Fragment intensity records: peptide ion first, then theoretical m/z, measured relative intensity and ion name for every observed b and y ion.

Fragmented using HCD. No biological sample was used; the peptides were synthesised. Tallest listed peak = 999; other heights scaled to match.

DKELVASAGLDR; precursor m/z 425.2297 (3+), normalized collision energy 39
  [175.119,999] = y1
  [244.129,130] = b2
  [290.146,180] = y2
  [373.172,160] = b3
  [403.230,130] = y3
  [460.251,849] = y4
  [486.256,250] = b4
  [531.289,380] = y5
  [618.321,330] = y6
  [689.358,120] = y7

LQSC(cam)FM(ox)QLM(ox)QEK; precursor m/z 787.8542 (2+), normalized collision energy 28
  [147.113,170] = y1
  [242.150,999] = b2
  [276.155,120] = y2
  [329.182,200] = b3
  [404.214,220] = y3
  [489.213,70] = b4
  [543.752,110] = y8(2+)
  [551.249,470] = y4
  [623.767,70] = y9(2+)
  [636.281,40] = b5
  [664.333,300] = y5
  [667.283,200] = y10(2+)
  [731.312,90] = y11(2+)
  [783.316,130] = b6
  [792.392,300] = y6
  [939.427,330] = y7
  [1024.459,80] = b8
  [1086.496,290] = y8
  [1246.526,240] = y9
  [1333.558,989] = y10

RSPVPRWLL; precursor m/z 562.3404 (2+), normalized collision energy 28
  [132.102,490] = y1
  [244.140,390] = b2
  [245.186,400] = y2
  [347.211,490] = b6(2+)
  [440.251,689] = b7(2+)
  [496.793,999] = b8(2+)
  [684.419,180] = y5
  [693.415,100] = b6
  [880.540,709] = y7
  [967.572,759] = y8

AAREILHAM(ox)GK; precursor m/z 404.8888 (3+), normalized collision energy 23
  [147.113,90] = y1
  [204.134,80] = y2
  [271.158,90] = b5(2+)
  [280.136,899] = y5(2+)
  [327.700,50] = b6(2+)
  [336.679,140] = y6(2+)
  [351.170,100] = y3
  [393.221,230] = y7(2+)
  [396.230,909] = b7(2+)
  [422.207,979] = y4
  [428.225,200] = b4
  [431.748,230] = b8(2+)
  [505.266,140] = b9(2+)
  [533.777,400] = b10(2+)
  [541.309,809] = b5
  [559.266,849] = y5
  [571.311,30] = y10(2+)
  [654.393,999] = b6
  [672.350,40] = y6

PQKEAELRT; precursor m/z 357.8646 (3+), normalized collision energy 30
  [120.066,140] = y1
  [177.610,20] = b3(2+)
  [226.119,230] = b2
  [242.132,100] = b4(2+)
  [276.167,240] = y2
  [277.650,90] = b5(2+)
  [342.172,20] = b6(2+)
  [354.214,80] = b3
  [389.251,999] = y3
  [423.738,110] = y7(2+)
  [483.256,90] = b4
  [487.767,30] = y8(2+)
  [518.293,599] = y4
  [554.293,20] = b5
  [589.330,599] = y5
  [718.373,529] = y6
  [846.468,20] = y7

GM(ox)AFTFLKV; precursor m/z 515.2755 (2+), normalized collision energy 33
  [118.086,60] = y1
  [205.064,959] = b2
  [246.181,999] = y2
  [276.101,390] = b3
  [359.265,300] = y3
  [423.170,20] = b4
  [486.765,20] = y8(2+)
  [506.334,190] = y4
  [524.217,30] = b5
  [607.381,320] = y5
  [671.286,30] = b6
  [754.450,270] = y6
  [784.370,10] = b7
  [825.487,599] = y7

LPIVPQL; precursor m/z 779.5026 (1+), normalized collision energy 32
  [211.144,280] = b2
  [260.160,70] = y2
  [324.228,390] = b3
  [357.213,999] = y3
  [423.297,280] = b4
  [456.282,120] = y4
  [520.349,20] = b5
  [648.408,20] = b6
  [666.419,30] = y6

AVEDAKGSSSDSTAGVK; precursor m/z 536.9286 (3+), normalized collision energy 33
  [147.113,220] = y1
  [171.113,470] = b2
  [246.181,80] = y2
  [300.155,10] = b3
  [303.203,220] = y3
  [374.240,170] = y4
  [415.182,20] = b4
  [475.287,90] = y5
  [486.219,20] = b5
  [562.283,330] = y12(2+)
  [597.802,360] = y13(2+)
  [655.315,340] = y14(2+)
  [677.346,120] = y7
  [719.836,999] = y15(2+)
  [764.378,120] = y8
  [769.371,90] = y16(2+)
  [851.411,130] = y9
  [938.443,150] = y10
  [995.464,679] = y11
  [1123.559,70] = y12